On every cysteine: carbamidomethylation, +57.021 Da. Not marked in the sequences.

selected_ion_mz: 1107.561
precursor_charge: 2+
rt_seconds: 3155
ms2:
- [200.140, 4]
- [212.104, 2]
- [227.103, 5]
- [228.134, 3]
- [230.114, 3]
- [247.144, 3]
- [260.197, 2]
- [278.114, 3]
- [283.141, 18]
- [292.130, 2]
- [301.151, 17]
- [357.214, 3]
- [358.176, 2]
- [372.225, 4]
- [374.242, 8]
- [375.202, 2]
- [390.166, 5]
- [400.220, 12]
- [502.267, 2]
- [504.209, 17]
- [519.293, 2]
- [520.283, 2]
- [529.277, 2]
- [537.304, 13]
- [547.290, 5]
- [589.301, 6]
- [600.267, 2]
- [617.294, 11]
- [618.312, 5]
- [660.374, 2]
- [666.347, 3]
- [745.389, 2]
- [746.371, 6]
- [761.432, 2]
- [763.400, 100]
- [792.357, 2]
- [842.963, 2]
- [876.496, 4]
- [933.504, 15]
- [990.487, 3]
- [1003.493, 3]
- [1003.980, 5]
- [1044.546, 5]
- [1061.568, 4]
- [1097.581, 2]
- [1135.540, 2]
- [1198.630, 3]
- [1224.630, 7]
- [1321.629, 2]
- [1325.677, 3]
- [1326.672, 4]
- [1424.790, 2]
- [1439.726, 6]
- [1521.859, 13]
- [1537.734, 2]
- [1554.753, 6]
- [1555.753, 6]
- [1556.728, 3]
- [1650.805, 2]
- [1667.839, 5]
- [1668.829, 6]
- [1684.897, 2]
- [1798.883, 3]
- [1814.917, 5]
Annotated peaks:
y2 +IK: 260.197
y3 +N: 374.242
y4 +Y: 537.304
y5 +E: 666.347
y6 +P: 763.400
y7 +I: 876.496
y8 +G: 933.504
y9 +Q: 1061.568
y10 +Y: 1224.630
y11 +T: 1325.677
y12 +N: 1439.726
y13 +D: 1554.753
y14 +L: 1667.839
y15 +F: 1814.917
b3 +ATQ: 301.151
b4 +V: 400.220
b5 +F: 547.290
b6 +L: 660.374
b9 +DNT: 990.487
y3-NH3: 357.214
y4-H2O: 519.293
y4-NH3: 520.283
y6-H2O: 745.389
y6-NH3: 746.371
y9-NH3: 1044.546
y13-NH3: 1537.734
y14-NH3: 1650.805
b3-H2O: 283.141
b5-H2O: 529.277
b10-H2O: 1135.540
a4: 372.225
QV-CO internal: 200.140
TQ-H2O internal: 212.104
PE internal: 227.103
QV internal: 228.134
TQ internal: 230.114
VF internal: 247.144
YN internal: 278.114
YQ internal: 292.130
QVF internal: 375.202
PEY internal: 390.166
PEYN internal: 504.209
PEYNI internal: 617.294
y11 isotope: 1326.672
y13 isotope: 1555.753
y14 isotope: 1668.829
Top candidate: ATQVFLDNTYQGIPEYNIK 0.99
Modifications: none
Share of listed intensity explained: 85%
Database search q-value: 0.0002
Order taken from the database: A1-Q3, I18-K19

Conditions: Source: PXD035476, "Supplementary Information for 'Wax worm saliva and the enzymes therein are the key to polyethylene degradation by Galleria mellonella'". Organism(s): Galleria mellonella. Digestion of the proteins employed trypsin. The measurements were made on Q Exactive HF.